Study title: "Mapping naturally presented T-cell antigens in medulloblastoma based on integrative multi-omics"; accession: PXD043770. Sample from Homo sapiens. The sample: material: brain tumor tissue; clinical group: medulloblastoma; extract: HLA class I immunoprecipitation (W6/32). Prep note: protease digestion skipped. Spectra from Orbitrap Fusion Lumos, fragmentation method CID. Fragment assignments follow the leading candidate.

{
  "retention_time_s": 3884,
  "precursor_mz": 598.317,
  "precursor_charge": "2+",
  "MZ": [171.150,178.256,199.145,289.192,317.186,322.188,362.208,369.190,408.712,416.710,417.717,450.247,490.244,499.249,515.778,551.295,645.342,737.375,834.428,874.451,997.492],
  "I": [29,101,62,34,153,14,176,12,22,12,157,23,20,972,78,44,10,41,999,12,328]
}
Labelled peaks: 322.188 y2 +RF; 450.247 y3 +Q; 551.295 y4 +T; 737.375 y5 +W; 369.190 y5^2+; 834.428 y6 +P; 417.717 y6^2+; 997.492 y7 +Y; 499.249 y7^2+; 199.145 b2 +VV; 362.208 b3 +Y; 645.342 b5 +PW; 874.451 b7 +TQ; 515.778 b8^2+ +R; 408.712 y6-18^2+; 490.244 y7-18^2+; 171.150 a2
ID: VVYPWTQRF
Est. probability: 99%
Modified residues: none
Molecular formula: C59H82N14O13
Monoisotopic mass: 1194.6186 Da
Matched intensity: 91%
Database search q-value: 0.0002
Order not shown by the fragments: none